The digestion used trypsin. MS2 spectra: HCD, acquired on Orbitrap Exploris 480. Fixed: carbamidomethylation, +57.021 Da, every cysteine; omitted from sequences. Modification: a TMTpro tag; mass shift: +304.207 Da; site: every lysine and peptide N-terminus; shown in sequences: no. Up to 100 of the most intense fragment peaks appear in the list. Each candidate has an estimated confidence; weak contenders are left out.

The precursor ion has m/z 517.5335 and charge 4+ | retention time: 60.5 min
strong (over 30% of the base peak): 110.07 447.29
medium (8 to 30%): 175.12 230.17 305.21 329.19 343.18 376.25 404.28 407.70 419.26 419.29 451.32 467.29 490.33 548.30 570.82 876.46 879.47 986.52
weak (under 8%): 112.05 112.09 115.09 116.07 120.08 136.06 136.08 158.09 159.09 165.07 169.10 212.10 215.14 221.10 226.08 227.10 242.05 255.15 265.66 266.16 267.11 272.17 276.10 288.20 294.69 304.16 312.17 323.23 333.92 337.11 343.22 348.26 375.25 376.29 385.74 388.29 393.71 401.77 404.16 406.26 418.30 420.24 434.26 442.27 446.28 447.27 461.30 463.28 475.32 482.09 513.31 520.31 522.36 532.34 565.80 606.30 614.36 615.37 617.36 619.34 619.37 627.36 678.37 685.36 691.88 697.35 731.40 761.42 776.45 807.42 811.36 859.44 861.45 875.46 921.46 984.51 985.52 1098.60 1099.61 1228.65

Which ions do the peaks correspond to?
- 175.12: y_1
- 385.74: y_3(2+)
- 570.82: y_7(2+)
- 627.36: y_8(2+)
- 691.88: y_9(2+)
- 419.26: b_1
- 548.30: b_2
- 685.36: b_3
- 343.18: b_3(2+)
- 407.70: b_4(2+)
- 158.09: y_1-17
- 434.26: y_4-18(2+)
- 520.31: a_2
- 110.07: immonium H
- 112.09: immonium R-17
- 136.08: immonium Y
- 305.21: tag ion

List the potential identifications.
NEHELPASDKYR
How sure: 99%
Next best: none